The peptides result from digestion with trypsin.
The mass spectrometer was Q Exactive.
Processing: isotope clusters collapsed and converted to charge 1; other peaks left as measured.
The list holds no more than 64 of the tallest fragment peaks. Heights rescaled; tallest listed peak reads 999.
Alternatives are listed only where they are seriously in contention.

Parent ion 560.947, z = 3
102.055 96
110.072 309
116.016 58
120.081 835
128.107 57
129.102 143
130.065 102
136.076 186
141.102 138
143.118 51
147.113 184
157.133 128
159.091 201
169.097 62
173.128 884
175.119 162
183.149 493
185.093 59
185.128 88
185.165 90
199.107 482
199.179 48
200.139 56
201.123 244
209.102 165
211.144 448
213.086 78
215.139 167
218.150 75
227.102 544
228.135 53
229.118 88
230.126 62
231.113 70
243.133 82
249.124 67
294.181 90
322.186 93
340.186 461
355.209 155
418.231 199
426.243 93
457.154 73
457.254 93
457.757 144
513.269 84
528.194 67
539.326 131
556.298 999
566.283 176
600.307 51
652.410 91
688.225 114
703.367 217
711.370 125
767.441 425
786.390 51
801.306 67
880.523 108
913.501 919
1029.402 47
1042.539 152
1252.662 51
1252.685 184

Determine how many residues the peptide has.
Residue count: 15.

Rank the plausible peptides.
APDEDC(+57.02)LLDLLAHAK, 99%

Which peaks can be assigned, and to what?
102.06 imm E | 110.07 imm H | 129.10 y1-H2O | 141.10 a2 | 147.11 y1 | 169.10 b2 | 200.14 y2-H2O | 201.12 y2-NH3 | 218.15 y2 | 355.21 y3 | 426.24 y4 | 528.19 b5 | 539.33 y5 | 652.41 y6 | 688.23 b6 | 767.44 y7 | 801.31 b7 | 880.52 y8

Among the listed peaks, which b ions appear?
b2, b5, b6 and b7.